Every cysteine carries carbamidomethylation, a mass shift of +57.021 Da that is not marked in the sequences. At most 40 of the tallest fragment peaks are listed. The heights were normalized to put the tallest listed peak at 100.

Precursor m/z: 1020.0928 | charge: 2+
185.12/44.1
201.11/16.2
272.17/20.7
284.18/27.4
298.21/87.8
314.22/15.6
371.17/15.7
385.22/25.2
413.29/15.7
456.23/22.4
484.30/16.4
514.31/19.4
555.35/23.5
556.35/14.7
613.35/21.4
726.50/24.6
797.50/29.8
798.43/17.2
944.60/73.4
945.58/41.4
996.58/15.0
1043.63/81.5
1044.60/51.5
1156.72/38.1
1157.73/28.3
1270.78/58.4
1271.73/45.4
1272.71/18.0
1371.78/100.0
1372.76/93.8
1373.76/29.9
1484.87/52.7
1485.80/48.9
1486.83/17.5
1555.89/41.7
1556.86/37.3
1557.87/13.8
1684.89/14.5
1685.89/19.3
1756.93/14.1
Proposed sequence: LAVAEALTNLVFALVTDLR(+10.01), probability 0.99
Modifications: a heavy SILAC label on R19 | Error: +0.4 ppm | Organism: Homo sapiens
Assigned peaks: 185.12 = y1 or b2, 284.18 = b3, 298.21 = y2, 413.29 = y3, 456.23 = a5, 484.30 = b5, 514.31 = y4, 555.35 = b6, 613.35 = y5, 726.50 = y6, 797.50 = y7, 798.43 = y7 M+1, 944.60 = y8, 945.58 = y8 M+1, 996.58 = b10, 1043.63 = y9, 1044.60 = y9 M+1, 1156.72 = y10, 1157.73 = y10 M+1, 1270.78 = y11, 1271.73 = y11 M+1, 1371.78 = y12, 1372.76 = y12 M+1, 1484.87 = y13, 1485.80 = y13 M+1, 1555.89 = y14, 1556.86 = y14 M+1, 1684.89 = y15

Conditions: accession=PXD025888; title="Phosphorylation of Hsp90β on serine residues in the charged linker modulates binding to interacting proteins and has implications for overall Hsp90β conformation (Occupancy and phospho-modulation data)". The sample was prepared from Homo sapiens. Instrument used: Orbitrap Fusion. Expect fragment mass errors of up to 0.5 m/z.